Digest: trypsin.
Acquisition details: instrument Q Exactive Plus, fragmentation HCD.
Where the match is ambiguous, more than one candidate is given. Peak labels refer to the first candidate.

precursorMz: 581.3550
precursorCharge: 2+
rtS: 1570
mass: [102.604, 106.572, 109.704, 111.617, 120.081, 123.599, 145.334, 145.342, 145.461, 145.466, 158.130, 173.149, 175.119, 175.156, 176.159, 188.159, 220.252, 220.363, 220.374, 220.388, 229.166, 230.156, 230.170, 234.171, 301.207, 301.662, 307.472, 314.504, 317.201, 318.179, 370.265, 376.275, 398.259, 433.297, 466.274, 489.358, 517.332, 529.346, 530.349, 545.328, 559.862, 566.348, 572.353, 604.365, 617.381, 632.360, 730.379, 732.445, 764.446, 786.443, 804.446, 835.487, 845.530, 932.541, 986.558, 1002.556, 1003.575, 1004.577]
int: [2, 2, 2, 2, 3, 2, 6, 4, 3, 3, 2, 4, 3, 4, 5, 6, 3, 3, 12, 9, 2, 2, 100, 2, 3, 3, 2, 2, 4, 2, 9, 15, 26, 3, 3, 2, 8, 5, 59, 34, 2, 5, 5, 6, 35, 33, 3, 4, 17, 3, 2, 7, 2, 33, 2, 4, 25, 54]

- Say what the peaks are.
  y1 +K[TMT6plex] 376.275; y2 +G 433.297; y3 +P 530.349; y4 +S 617.381; y5 +F 764.446; y6 +A 835.487; b2 +[TMT6plex]-PA 398.259; b3 +F 545.328; b4 +S 632.360; a2 370.265; a3 517.332; a4 604.365; parent-18^2+ 572.353; imm F 120.081; cleaved tag 230.170

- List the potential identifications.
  {"[TMT6plex]-PAFSPGK[TMT6plex]": 0.99}